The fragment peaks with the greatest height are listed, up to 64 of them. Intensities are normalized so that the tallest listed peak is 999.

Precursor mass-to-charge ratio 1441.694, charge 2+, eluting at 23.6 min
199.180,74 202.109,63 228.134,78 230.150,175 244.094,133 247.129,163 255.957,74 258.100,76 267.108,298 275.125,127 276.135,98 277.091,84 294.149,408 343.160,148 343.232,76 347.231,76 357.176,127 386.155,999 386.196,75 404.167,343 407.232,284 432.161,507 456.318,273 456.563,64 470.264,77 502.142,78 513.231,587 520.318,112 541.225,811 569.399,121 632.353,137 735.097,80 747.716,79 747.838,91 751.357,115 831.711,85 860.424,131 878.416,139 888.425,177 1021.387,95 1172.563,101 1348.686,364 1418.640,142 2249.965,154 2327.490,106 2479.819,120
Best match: HEHHPLHGQVMDEQTMVQDILLM(ox)K
Estimated confidence: very likely, 90%
Mods: oxidation on M23 | Formula: C123H196N36O38S3 | Share of listed intensity explained: 72% | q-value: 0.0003 | Measured neutral mass: 2881.373 Da
Ions assigned: 294.149 (y2); 407.232 (y3); 520.318 (y4); 267.108 (b2); 404.167 (b3); 541.225 (b4); 751.357 (b6); 888.425 (b7); 1172.563 (b10); 1418.640 (b12); 2249.965 (b19); 230.150 (y2-CH4SO); 276.135 (y2-H2O); 343.232 (y3-CH4SO); 456.318 (y4-CH4SO); 569.399 (y5-CH4SO); 386.155 (b3-H2O); 513.231 (a4); 860.424 (a7); 228.134 (QV internal); 244.094 (QD internal); 247.129 (HH-CO internal); 275.125 (HH internal); 343.160 (VQD internal); 357.176 (QDI internal); 632.353 (PLHGQV internal)

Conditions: Enzyme: trypsin. Fragmented using HCD.